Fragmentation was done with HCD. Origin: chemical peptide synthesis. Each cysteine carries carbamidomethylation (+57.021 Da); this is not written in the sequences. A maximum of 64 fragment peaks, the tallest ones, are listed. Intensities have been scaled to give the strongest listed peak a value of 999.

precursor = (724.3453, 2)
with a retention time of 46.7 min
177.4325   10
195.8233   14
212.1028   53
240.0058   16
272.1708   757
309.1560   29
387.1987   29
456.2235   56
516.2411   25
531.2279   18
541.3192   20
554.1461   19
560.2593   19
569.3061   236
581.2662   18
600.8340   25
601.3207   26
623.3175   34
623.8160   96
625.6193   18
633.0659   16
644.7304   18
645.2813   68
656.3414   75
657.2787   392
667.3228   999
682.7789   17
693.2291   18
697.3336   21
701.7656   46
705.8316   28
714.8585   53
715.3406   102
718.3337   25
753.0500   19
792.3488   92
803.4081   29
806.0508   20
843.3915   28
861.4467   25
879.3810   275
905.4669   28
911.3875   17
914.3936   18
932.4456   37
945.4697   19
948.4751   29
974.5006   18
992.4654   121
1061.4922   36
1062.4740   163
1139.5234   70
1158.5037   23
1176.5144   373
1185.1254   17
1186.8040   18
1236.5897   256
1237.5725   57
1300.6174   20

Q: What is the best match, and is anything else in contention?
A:
#1 GGPPFLSFEEDPR, 0.99

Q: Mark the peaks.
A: 212.1028 = b3, 272.1708 = y2, 309.1560 = b4, 387.1987 = y3, 456.2235 = b5, 516.2411 = y4, 569.3061 = b6, 645.2813 = y5, 656.3414 = b7, 667.3228 = y11^2+, 715.3406 = precursor-H2O^2+, 792.3488 = y6, 803.4081 = b8, 879.3810 = y7, 932.4456 = b9, 992.4654 = y8, 1061.4922 = b10, 1139.5234 = y9, 1158.5037 = b11-H2O, 1176.5144 = b11, 1236.5897 = y10